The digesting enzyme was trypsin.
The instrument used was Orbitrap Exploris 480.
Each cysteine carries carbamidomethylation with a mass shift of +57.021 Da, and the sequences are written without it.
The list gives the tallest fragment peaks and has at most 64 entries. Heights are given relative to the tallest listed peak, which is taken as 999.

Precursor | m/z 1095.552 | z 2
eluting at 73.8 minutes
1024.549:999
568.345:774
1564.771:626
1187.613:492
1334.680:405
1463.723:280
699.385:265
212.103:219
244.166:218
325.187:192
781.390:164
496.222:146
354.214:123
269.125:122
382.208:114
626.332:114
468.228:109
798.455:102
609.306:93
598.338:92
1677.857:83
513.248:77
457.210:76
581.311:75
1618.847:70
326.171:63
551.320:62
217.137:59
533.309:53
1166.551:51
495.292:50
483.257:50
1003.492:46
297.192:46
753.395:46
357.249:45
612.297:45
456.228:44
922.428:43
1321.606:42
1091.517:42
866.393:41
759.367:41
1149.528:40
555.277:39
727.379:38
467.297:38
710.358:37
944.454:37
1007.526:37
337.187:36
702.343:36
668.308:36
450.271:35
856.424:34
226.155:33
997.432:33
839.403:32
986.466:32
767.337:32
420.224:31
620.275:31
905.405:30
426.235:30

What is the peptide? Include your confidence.
- MLGPNITEFYPEVMPNLPK, probability 0.99

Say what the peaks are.
- 1024.55: y9+
- 568.35: y5+
- 1564.77: y13+
- 1187.61: y10+
- 1334.68: y11+
- 1463.72: y12+
- 699.39: y6+
- 212.10: internal-PN
- 244.17: y2+
- 325.19: internal-PNI
- 496.22: b5-NH3+
- 269.13: internal-GPN
- 382.21: internal-LGPN
- 626.33: b6+
- 798.46: y7+
- 609.31: b6-NH3+
- 598.34: a6+
- 1677.86: y14+
- 513.25: b5+
- 457.21: internal-PEVM
- 326.17: internal-PEV
- 551.32: y5-NH3+
- 217.14: a2+
- 1166.55: b10+
- 1003.49: b9+
- 357.25: y3+
- 456.23: internal-MPNL
- 1149.53: b10-NH3+
- 555.28: internal-PNITE
- 727.38: b7+
- 710.36: b7-NH3+
- 1007.53: y9-NH3+
- 702.34: internal-PNITEF
- 668.31: internal-PEVMPN
- 856.42: b8+
- 226.16: y2-H2O+
- 839.40: b8-NH3+
- 986.47: b9-NH3+
- 426.24: internal-PNIT

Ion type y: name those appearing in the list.
y2, y3, y5, y6, y7, y9, y10, y11, y12, y13 and y14.

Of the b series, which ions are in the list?
b5, b6, b7, b8, b9 and b10.